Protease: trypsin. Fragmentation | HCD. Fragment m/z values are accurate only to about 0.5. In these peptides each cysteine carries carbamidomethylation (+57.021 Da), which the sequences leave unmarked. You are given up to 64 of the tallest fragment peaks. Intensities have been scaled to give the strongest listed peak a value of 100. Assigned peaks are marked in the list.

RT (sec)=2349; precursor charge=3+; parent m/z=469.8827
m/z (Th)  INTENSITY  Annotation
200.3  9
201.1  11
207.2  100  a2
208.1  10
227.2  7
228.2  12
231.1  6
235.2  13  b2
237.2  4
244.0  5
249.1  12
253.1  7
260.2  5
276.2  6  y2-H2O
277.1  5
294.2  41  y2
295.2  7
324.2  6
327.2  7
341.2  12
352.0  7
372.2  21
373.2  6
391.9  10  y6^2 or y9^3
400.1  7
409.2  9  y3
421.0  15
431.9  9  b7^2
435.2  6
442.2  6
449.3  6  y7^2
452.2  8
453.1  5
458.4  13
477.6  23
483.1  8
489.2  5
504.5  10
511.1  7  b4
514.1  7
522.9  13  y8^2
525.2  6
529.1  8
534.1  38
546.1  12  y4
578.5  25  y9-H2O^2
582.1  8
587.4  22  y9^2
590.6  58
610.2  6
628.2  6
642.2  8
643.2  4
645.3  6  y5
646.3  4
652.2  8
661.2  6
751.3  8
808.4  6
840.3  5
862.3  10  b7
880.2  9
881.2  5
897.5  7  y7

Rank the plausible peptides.
SFEFDHVHDFK
Probability: 99%

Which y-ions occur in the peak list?
y2, y3, y4, y5, y7, y8 and y9.

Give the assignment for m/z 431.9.
Ion b7^2 is the peak at m/z 431.9: the first 7 residues (SFEFDHV), charge 2+.

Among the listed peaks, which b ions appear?
b2, b4 and b7.

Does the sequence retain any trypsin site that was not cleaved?
Missed sites: 0.